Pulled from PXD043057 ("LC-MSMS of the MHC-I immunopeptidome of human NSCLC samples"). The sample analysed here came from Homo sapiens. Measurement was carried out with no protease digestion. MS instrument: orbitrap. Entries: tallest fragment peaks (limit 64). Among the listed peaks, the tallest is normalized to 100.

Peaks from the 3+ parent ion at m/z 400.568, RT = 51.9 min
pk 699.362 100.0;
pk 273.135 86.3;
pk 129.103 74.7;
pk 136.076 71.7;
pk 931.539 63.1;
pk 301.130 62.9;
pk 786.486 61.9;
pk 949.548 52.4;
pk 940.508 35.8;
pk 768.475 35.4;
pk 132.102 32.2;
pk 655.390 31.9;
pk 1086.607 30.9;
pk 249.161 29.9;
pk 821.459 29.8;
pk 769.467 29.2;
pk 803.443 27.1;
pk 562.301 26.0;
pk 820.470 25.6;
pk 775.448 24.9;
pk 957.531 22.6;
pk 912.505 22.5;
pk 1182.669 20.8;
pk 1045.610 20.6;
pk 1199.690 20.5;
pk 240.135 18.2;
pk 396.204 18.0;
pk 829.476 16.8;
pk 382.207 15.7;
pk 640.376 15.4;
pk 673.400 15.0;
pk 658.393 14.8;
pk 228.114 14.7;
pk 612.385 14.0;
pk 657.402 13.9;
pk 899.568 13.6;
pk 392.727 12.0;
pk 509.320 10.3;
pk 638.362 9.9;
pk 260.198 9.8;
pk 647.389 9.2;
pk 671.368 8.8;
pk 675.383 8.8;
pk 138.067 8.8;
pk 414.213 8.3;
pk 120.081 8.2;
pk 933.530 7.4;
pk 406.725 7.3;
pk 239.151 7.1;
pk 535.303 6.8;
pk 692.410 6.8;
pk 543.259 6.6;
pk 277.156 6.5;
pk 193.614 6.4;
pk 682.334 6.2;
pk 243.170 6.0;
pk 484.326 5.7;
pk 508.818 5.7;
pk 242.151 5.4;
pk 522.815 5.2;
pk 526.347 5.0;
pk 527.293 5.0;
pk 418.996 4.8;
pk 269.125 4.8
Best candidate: HYIERIQKL
Conf.: 99%
Modifications: none; Formula: C55H90N16O14; Calculated monoisotopic mass: 1198.6822 Da; Share of listed intensity explained: 53%; Cleavages seen: 7 of 8; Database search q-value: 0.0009; Source protein: KN motif and ankyrin repeat domain-containing protein 1 (KANK1, Q14678); Residues: 825-833; Measured neutral mass: 1198.682 Da; Order taken from the database: H1-Y2
Annotation: 132.102 (y1) | 136.076 (immonium Y) | 242.151 (int IQ) | 243.170 (y2-NH3) | 249.161 (int YI-CO) | 260.198 (y2) | 273.135 (a2) | 277.156 (int YI) | 301.130 (b2) | 396.204 (b3-H2O) | 406.725 (b6^2) | 414.213 (b3) | 522.815 (y8-H2O^2) | 526.347 (int RIQK) | 527.293 (int ERIQ) | 543.259 (b4) | 562.301 (int YIER) | 671.368 (a5) | 682.334 (b5-NH3) | 699.362 (b5) | 768.475 (y6-H2O) | 769.467 (y6-NH3) | 786.486 (y6) | 899.568 (y7) | 912.505 (a7) | 940.508 (b7) | 1045.610 (y8-NH3) | 1199.690 (p)